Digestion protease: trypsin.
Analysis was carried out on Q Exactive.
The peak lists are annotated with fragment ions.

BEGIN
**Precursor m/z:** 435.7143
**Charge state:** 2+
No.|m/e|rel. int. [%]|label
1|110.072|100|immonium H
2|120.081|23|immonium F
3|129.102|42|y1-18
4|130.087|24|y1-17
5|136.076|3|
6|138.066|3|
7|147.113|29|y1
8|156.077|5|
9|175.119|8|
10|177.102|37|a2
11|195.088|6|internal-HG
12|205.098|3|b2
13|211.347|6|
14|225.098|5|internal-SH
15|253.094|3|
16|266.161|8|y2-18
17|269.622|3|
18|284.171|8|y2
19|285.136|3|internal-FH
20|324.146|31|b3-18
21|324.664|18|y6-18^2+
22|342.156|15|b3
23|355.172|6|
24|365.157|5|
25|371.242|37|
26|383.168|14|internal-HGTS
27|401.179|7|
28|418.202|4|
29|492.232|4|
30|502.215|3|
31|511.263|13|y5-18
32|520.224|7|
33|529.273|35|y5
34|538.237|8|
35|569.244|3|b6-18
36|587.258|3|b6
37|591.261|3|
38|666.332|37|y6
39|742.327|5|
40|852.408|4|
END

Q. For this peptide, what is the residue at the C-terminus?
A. Lysine, written K.

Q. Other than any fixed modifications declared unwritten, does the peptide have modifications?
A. No, nothing to report.

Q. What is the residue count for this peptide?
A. Peptide length = 8 residues.

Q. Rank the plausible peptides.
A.
1. GFHGTSHK (prob. 0.95)

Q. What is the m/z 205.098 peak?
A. The peak at m/z 205.098 is the ion b2, which here means the first 2 residues (GF), charge 1+.